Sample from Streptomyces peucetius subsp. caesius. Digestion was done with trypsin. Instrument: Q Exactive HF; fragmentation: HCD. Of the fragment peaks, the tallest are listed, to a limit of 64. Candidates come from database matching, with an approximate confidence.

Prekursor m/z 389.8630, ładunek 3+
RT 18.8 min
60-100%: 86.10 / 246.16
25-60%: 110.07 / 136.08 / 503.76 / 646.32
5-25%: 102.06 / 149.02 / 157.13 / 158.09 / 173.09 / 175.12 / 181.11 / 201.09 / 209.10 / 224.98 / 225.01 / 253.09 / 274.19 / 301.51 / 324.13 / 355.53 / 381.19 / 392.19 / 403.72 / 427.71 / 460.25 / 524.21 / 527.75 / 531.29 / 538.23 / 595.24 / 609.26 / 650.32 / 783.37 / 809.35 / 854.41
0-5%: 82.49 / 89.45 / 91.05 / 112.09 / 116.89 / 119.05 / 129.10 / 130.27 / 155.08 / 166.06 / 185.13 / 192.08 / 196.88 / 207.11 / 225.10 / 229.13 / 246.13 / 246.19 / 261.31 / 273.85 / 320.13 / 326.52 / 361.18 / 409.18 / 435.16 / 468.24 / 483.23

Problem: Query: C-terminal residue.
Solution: R, arginine.

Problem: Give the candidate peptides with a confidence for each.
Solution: IAEAHDAVDAR
How sure: 0.99

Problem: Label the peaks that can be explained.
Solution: 86.10 [Imm-L/I]; 102.06 [Imm-E]; 110.07 [Imm-H]; 112.09 [Imm-R-NH3]; 157.13 [a2]; 158.09 [y1-NH3]; 173.09 [AE-CO internal]; 175.12 [y1]; 181.11 [AH-CO internal]; 185.13 [b2]; 201.09 [AE internal]; 209.10 [AH internal]; 225.10 [HD-CO internal]; 229.13 [y2-NH3]; 246.16 [y2]; 253.09 [HD internal]; 324.13 [AHD internal]; 361.18 [y3]; 392.19 [y7^2+]; 409.18 [AEAH internal]; 427.71 [y8^2+]; 460.25 [y4]; 483.23 [y9-H2O^2+]; 527.75 [y10^2+]; 531.29 [y5]; 646.32 [y6]; 783.37 [y7]; 854.41 [y8]

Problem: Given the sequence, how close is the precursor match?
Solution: The deviation from the calculated m/z of 389.8633 is -0.7 ppm.

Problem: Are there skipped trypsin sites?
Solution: No missed cleavages.

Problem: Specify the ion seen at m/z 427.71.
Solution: The signal at m/z 427.71 corresponds to y8^2+, namely the last 8 residues (AHDAVDAR), charge 2+.